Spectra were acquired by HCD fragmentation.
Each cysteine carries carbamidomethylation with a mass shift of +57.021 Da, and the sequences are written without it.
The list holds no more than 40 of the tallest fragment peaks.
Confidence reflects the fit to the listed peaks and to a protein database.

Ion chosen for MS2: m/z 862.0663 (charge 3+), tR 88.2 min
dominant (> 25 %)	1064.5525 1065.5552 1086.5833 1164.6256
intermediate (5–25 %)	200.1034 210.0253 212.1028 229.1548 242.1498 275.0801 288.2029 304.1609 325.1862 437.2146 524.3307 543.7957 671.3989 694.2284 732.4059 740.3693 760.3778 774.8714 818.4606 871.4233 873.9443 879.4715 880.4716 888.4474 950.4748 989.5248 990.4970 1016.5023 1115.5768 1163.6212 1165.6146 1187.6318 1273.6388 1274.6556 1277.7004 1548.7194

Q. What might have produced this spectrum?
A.
* YDCNWVVVNCSTPGNFFHVLR: 99%

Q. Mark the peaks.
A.
288.2029	y2
524.3307	y4
671.3989	y5
818.4606	y6
989.5248	y8
1086.5833	y9
543.7957	y9 2+
1187.6318	y10
1274.6556	y11
1548.7194	y13
774.8714	y13 2+
873.9443	y15 2+
1016.5023	y17 2+
275.0801	internal-CN

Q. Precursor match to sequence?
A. The calculated m/z comes out at 862.0669, for an error of -0.6 ppm.

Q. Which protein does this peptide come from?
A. 2-oxoglutarate dehydrogenase complex component E1 (OGDH, Q02218), residues 823 to 843.

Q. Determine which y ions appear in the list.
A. y2, y4, y5, y6, y8, y9, y10, y11, y13, y15 and y17.

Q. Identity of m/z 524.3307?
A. m/z 524.3307, ion y4, the last 4 residues (HVLR), charge 1+.